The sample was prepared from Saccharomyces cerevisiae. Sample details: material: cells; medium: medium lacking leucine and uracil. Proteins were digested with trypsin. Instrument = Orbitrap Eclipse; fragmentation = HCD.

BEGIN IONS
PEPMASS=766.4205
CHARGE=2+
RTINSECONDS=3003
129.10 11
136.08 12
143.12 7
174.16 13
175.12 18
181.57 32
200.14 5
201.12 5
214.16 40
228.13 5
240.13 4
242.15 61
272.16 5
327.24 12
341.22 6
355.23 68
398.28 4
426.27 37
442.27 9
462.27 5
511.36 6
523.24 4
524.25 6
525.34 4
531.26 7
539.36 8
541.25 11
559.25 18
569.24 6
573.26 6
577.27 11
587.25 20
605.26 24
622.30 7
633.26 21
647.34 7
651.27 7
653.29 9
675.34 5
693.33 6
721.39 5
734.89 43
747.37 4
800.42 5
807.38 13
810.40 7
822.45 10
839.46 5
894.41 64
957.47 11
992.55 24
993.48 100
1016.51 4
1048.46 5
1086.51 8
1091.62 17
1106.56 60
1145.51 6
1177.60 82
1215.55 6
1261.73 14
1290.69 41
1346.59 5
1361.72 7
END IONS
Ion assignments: 175.12 y1+ | 462.27 y4+ | 622.30 y5+ | 693.33 y6+ | 807.38 y7+ | 894.41 y8+ | 993.48 y9+ | 1106.56 y10+ | 1177.60 y11+ | 1290.69 y12+ | 1361.72 y13+ | 242.15 b2+ | 355.23 b3+ | 426.27 b4+ | 539.36 b5+ | 143.12 a1+ | 214.16 a2+ | 327.24 a3+ | 398.28 a4+ | 511.36 a5+ | 201.12 int(SI)
Suggested sequence: K(+42.01)AIAIVSNAC(+57.02)SSIR
Certainty: almost certain
Elemental formula: C64H114N20O21S | Error: +5.0 ppm | Intensity explained: 59% | Bonds covered: 11 of 13 | Protein's organism: Saccharomyces cerevisiae | Neutral mass: 1530.826 Da
Apparently also in the isolation window: STEEEFYELETR, 2+, precursor 766.84. Ions: 647.34 y5+ | 810.40 y6+ | 957.47 y7+ | 1086.51 y8+ | 1215.55 y9+